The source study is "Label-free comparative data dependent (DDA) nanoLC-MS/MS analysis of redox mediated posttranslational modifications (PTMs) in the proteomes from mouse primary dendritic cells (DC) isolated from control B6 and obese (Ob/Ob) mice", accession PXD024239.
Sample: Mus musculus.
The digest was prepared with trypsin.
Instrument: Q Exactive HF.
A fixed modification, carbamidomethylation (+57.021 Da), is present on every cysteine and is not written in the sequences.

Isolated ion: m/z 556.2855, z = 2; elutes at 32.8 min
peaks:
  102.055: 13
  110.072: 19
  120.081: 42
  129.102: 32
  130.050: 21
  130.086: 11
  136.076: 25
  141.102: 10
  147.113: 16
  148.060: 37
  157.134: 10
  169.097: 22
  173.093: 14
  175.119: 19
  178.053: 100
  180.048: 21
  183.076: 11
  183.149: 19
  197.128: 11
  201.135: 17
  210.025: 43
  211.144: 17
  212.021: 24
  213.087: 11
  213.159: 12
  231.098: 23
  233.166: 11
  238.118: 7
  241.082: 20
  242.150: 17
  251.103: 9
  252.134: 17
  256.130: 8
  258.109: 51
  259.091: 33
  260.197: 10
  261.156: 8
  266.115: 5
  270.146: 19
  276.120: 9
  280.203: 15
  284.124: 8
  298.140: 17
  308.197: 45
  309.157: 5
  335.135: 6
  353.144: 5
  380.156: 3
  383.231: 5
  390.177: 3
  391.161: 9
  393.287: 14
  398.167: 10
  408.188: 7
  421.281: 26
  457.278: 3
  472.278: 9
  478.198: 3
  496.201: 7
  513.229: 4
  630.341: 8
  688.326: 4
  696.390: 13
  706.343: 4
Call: EATNPPIIQE
Conf.: 80%
Measured neutral mass: 1110.556 Da
Explained peaks:
y1 148.060
y2 276.120
y6 696.390
b5 513.229
y1-H2O 130.050
y2-H2O 258.109
y2-NH3 259.091
b2-H2O 183.076
b3-H2O 284.124
b4-H2O 398.167
b5-NH3 496.201
b7-NH3 706.343
a1 102.055
a2 173.093
int PPI 308.197
int NPP 309.157
int PPII 421.281